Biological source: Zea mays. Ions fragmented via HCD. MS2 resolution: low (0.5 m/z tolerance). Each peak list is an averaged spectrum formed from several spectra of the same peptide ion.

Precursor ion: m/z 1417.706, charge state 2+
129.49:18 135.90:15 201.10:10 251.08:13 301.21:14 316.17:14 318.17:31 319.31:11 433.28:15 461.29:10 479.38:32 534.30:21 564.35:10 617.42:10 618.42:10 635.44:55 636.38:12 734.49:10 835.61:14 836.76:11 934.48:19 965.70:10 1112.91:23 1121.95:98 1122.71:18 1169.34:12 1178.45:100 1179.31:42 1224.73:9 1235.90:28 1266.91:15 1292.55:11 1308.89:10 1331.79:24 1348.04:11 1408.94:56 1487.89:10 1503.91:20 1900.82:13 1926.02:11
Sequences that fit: {"YSIDLPTN(+0.98)LSEIRPGQDVTVTTDNGK": "confident"}
PTMs: deamidation on N8
Formula: C121H196N32O46
Share of listed intensity explained: 71%
Cleavages seen: 13 of 25
Labelled peaks:
251.08: b2+
301.21: y3-NH3+
318.17: y3+
433.28: y4+
461.29: b4-H2O+
479.38: b4+
534.30: y5+
564.35: a5+
617.42: y6-H2O+
618.42: y6-NH3+
635.44: y6+
636.38: y6+ 13C
734.49: y7+
835.61: y8+
934.48: y9+
965.70: y18++
1121.95: y21++
1178.45: y22++
1292.55: y24++
1331.79: y13+
1408.94: parent-H2O++
1487.89: y14+
1503.91: b13+
1900.82: b17+